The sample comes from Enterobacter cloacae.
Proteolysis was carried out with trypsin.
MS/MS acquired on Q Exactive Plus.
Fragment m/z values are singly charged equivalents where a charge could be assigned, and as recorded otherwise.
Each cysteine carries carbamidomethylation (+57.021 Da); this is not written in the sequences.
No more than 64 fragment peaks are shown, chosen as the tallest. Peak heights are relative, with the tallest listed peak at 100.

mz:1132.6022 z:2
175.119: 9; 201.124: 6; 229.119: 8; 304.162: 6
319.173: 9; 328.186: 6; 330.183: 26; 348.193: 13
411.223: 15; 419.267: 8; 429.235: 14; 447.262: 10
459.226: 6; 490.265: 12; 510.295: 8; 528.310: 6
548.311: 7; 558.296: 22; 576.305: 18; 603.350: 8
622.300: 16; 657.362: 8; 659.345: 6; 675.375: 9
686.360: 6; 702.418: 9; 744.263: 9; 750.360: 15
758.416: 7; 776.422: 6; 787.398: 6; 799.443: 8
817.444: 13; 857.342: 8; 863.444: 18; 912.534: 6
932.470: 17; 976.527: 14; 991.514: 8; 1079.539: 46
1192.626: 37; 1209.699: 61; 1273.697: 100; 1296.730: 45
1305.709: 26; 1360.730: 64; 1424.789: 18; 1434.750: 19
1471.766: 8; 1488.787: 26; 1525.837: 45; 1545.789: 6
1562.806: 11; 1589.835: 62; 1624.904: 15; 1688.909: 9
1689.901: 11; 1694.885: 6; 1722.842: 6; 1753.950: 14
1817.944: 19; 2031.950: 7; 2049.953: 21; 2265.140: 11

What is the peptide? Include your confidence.
FSLVEVTQSPSLLLQGM(ox)VGSR
Match probability: 0.99

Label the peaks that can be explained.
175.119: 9 y1+; 201.124: 6 int SL; 229.119: 8 int VE; 304.162: 6 none
319.173: 9 y3+; 328.186: 6 int VEV; 330.183: 26 b3-H2O+; 348.193: 13 b3+
411.223: 15 none; 419.267: 8 a4+; 429.235: 14 int SLVE; 447.262: 10 b4+
459.226: 6 none; 490.265: 12 none; 510.295: 8 none; 528.310: 6 none
548.311: 7 a5+; 558.296: 22 b5-H2O+; 576.305: 18 b5+; 603.350: 8 none
622.300: 16 y6+; 657.362: 8 b6-H2O+; 659.345: 6 none; 675.375: 9 b6+
686.360: 6 y7-CH4SO+; 702.418: 9 none; 744.263: 9 none; 750.360: 15 y7+
758.416: 7 b7-H2O+; 776.422: 6 b7+; 787.398: 6 none; 799.443: 8 y8-CH4SO+
817.444: 13 none; 857.342: 8 none; 863.444: 18 y8+; 912.534: 6 y9-CH4SO+
932.470: 17 none; 976.527: 14 y9+; 991.514: 8 b9+; 1079.539: 46 none
1192.626: 37 none; 1209.699: 61 y12-CH4SO+; 1273.697: 100 y12+; 1296.730: 45 y13-CH4SO+
1305.709: 26 none; 1360.730: 64 y13+; 1424.789: 18 y14-CH4SO+; 1434.750: 19 none
1471.766: 8 y14-NH3+; 1488.787: 26 y14+; 1525.837: 45 y15-CH4SO+; 1545.789: 6 none
1562.806: 11 none; 1589.835: 62 y15+; 1624.904: 15 b15-H2O+; 1688.909: 9 y16+
1689.901: 11 y16+ iso1; 1694.885: 6 none; 1722.842: 6 none; 1753.950: 14 y17-CH4SO+
1817.944: 19 y17+; 2031.950: 7 none; 2049.953: 21 none; 2265.140: 11 none